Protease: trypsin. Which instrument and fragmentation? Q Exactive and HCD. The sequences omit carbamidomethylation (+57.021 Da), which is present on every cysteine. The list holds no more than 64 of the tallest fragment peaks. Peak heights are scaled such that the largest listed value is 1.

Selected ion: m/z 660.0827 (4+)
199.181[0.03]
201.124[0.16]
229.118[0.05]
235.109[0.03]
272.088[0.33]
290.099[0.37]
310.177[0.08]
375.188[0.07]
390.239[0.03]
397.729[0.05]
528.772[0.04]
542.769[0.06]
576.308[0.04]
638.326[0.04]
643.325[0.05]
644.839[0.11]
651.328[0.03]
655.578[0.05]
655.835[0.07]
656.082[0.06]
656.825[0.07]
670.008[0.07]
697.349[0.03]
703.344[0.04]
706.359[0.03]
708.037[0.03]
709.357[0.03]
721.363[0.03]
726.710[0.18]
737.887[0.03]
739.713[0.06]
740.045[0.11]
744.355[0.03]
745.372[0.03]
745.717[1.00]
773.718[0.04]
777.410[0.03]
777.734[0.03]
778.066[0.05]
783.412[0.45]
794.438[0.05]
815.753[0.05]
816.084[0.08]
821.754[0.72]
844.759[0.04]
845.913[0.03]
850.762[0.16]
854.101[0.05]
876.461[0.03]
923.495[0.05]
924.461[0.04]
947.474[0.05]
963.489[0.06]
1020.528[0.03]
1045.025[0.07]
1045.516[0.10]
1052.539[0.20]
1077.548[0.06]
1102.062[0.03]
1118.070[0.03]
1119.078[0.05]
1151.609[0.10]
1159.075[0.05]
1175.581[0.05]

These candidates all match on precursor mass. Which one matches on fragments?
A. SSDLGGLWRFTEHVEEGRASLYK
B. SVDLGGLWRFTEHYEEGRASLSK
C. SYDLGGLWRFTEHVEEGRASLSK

Best fit: A
A count of matched b and y ions gives 16 for A, 2 for B and 1 for C.

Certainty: 99%
Peak assignments: 745.717 y19³⁺ | 821.754 y21³⁺ | 783.412 y20³⁺ | 290.099 b3 | 272.088 b3-H2O | 1052.539 y9 | 726.710 y18³⁺ | 201.124 internal SL | 850.762 y22³⁺ | 644.839 y11²⁺ | 1151.609 y10 | 310.177 y2 | 670.008 y16³⁺ | 655.835 parent-H2O⁴⁺ 13C | 656.082 parent-H2O⁴⁺ 13C2 | 397.729 y7²⁺ | 923.495 y8 | 229.118 internal DL | 655.578 parent-H2O⁴⁺ | 638.326 y22⁴⁺ | 576.308 y10²⁺ | 709.357 y12²⁺ | 1118.070 y19²⁺